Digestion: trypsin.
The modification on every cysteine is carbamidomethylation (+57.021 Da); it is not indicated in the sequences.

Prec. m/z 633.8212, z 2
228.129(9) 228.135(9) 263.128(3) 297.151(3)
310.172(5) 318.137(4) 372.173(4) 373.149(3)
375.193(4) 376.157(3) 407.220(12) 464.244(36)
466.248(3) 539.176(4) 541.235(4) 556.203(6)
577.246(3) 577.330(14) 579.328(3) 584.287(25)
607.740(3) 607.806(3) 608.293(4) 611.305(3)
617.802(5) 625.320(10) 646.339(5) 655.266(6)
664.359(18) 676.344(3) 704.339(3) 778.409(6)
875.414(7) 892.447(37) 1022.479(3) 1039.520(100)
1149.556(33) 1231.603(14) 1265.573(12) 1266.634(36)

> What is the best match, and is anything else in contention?
- VQFNNSIGPYK	firm, 99%

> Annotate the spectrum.
228.135 [b2], 310.172 [y2], 375.193 [b3], 376.157 [internal FNN], 407.220 [y3], 464.244 [y4], 577.330 [y5], 584.287 [y10^2], 625.320 [precursor-NH3^2], 646.339 [y6-H2O], 664.359 [y6], 778.409 [y7], 875.414 [y8-NH3], 892.447 [y8], 1022.479 [y9-NH3], 1039.520 [y9], 1149.556 [y10-H2O], 1266.634 [precursor]